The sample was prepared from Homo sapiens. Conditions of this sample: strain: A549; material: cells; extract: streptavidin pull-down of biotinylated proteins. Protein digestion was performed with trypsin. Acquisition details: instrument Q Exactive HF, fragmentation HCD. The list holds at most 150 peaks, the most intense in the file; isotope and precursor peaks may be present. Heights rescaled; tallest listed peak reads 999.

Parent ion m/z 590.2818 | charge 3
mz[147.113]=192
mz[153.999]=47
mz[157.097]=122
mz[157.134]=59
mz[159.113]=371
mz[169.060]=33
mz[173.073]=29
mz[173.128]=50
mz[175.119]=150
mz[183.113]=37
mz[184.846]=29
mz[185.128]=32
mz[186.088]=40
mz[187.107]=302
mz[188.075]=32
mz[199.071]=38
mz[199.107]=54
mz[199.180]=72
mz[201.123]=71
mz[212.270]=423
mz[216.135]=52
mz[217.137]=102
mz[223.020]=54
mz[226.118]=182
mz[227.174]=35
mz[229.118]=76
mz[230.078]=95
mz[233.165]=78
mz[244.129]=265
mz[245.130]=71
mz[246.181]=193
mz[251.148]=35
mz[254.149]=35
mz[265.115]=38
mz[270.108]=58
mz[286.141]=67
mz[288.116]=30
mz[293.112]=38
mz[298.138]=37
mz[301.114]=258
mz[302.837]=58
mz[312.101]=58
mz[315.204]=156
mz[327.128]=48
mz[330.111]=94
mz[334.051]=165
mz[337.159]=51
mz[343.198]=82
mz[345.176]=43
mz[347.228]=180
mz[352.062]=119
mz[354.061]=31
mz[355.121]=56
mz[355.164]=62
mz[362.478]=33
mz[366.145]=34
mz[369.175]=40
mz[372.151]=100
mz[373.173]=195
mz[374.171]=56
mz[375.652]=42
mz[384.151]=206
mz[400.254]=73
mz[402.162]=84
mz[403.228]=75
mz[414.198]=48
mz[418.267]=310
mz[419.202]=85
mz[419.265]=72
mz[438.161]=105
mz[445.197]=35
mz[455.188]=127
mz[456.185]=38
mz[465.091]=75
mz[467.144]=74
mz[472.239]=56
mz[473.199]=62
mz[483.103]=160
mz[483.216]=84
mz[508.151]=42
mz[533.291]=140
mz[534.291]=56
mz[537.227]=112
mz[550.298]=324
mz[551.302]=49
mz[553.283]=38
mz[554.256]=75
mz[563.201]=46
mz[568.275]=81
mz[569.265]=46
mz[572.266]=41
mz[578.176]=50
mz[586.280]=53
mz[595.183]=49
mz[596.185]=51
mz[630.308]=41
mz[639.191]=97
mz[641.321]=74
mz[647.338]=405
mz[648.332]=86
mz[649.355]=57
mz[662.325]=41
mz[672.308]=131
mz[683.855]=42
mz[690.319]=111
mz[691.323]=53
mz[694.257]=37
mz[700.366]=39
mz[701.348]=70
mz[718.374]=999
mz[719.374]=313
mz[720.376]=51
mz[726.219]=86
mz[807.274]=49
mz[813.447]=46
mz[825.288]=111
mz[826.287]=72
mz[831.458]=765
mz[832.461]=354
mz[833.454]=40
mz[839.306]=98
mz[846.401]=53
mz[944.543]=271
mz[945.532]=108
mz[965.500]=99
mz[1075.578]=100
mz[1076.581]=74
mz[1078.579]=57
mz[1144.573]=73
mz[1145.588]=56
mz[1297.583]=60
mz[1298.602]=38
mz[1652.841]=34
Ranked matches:
#1 VSGVEC(cys)MIIANDATVK, 0.90
Precursor mass error: +1.7 ppm | Matched intensity: 63% | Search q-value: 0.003 | Taxon: Homo sapiens | Measured neutral mass: 1767.824 Da | Residues the ladder does not order: V1-S2
Fragment assignments: 147.11 -> y1 | 246.18 -> y2 | 347.23 -> y3 | 418.27 -> y4 | 533.29 -> y5 | 647.34 -> y6 | 718.37 -> y7 | 831.46 -> y8 | 944.54 -> y9 | 1075.58 -> y10 | 1297.58 -> y11 | 187.11 -> b2 | 244.13 -> b3 | 343.20 -> b4 | 472.24 -> b5 | 694.26 -> b6 | 825.29 -> b7 | 400.25 -> y4-H2O | 201.12 -> y4-NH3^2 | 630.31 -> y6-NH3 | 700.37 -> y7-H2O | 701.35 -> y7-NH3 | 813.45 -> y8-H2O | 226.12 -> b3-H2O | 807.27 -> b7-H2O | 159.11 -> a2 | 216.14 -> a3 | 315.20 -> a4 | 157.10 -> internal GV | 157.13 -> internal IA-CO | 185.13 -> internal IA | 186.09 -> internal AN | 199.18 -> internal II-CO | 217.14 -> internal MI-CO | 227.17 -> internal II | 229.12 -> internal VE | 230.08 -> internal ND | 245.13 -> internal MI | 270.11 -> internal DAT-H2O | 286.14 -> internal GVE | 288.12 -> internal DAT | 301.11 -> internal AND | 334.05 -> internal EC(cys)-H2O | 352.06 -> internal EC(cys) | 354.06 -> internal C(cys)M | 372.15 -> internal ANDA | 373.17 -> internal SGVE | 402.16 -> internal NDAT | 414.20 -> internal IAND | 465.09 -> internal EC(cys)M-H2O | 467.14 -> internal C(cys)MI | 483.10 -> internal EC(cys)M | 508.15 -> internal GVEC(cys) | 596.19 -> internal EC(cys)MI | 534.29 -> y5 iso1 | 719.37 -> y7 iso1 | 720.38 -> y7 iso2 | 826.29 -> b7 iso1 | 832.46 -> y8 iso1 | 1076.58 -> y10 iso1